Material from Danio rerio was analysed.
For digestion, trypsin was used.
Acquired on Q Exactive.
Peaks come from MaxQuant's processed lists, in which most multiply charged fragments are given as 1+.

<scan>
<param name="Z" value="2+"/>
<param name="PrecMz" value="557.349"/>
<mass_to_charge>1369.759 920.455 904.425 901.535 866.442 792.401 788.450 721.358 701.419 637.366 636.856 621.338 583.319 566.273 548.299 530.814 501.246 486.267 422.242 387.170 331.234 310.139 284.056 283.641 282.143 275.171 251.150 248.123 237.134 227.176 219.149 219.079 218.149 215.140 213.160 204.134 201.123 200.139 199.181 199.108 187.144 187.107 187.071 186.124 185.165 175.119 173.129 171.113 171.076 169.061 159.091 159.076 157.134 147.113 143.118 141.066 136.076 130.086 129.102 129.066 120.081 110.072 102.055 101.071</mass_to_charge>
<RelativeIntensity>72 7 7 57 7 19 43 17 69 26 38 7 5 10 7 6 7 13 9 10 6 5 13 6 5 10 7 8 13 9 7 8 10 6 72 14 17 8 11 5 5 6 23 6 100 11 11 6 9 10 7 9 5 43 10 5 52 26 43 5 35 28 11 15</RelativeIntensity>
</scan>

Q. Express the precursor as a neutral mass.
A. Computed: 1112.683 Da. Method: (m/z − 1.00728) × 2.

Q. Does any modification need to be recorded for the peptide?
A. No.

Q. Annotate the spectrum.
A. 147.11 (y1) | 218.15 (y2) | 331.23 (y3) | 701.42 (y7) | 788.45 (y8) | 901.54 (y9) | 213.16 (b2) | 129.10 (y1-H2O) | 130.09 (y1-NH3) | 200.14 (y2-H2O) | 201.12 (y2-NH3) | 185.17 (a2)

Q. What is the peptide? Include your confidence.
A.
  VLLSPTATLAK [0.99]